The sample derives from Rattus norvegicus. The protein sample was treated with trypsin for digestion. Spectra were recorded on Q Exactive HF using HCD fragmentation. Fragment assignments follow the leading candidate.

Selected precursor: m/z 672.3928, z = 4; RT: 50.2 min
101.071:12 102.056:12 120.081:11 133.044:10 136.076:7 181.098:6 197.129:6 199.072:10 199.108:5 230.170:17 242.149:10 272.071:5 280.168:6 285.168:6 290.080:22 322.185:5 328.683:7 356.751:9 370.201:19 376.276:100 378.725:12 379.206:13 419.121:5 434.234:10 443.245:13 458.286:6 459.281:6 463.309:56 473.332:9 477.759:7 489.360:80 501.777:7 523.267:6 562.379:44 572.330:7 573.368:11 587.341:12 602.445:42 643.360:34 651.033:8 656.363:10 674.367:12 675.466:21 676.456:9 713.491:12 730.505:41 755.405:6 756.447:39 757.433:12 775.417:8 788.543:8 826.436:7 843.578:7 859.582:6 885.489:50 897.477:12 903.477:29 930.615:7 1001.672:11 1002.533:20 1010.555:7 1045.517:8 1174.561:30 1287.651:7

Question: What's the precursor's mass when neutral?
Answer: Neutral mass = 4 × (m/z − 1.00728) = 2685.542 Da.

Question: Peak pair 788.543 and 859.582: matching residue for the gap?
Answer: Gap of 71.039 observed, consistent with residue mass 71.037 for alanine (A).

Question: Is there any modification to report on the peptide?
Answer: Yes. To report: a TMT 6/10/11-plex tag on the N-terminus and a TMT 6/10/11-plex tag on K23.

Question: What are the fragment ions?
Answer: {"376.28": "y1 +K(+229.16)", "463.31": "y2 +S", "562.38": "y3 +V", "675.47": "y4 +L", "788.54": "y5 +L", "859.58": "y6 +A", "930.62": "y7 +A", "1001.67": "y8 +A", "459.28": "b3 +(+229.16)-AAS", "587.34": "b4 +Q", "674.37": "b5 +S", "775.42": "b6 +T", "903.48": "b7 +Q", "1002.53": "b8 +V", "656.36": "b5-H2O", "242.15": "internal-VAA", "101.07": "Q immonium", "102.06": "E immonium", "230.17": "whole tag"}

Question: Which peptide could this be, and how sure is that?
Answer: (+229.16)-AASQSTQVPTVTEGVAAALLVSK(+229.16)
Reliability: 0.99
Probably mixed in: (+229.16)-EVNALEC(+57.02)EIQLLK(+229.16), 3+, precursor 673.05. Ions: b2 458.29, y2 489.36, y3 602.45, b4 643.36, y4 730.51, b5 756.45, b6 885.49, b7 1045.52, b8 1174.56, b9 1287.65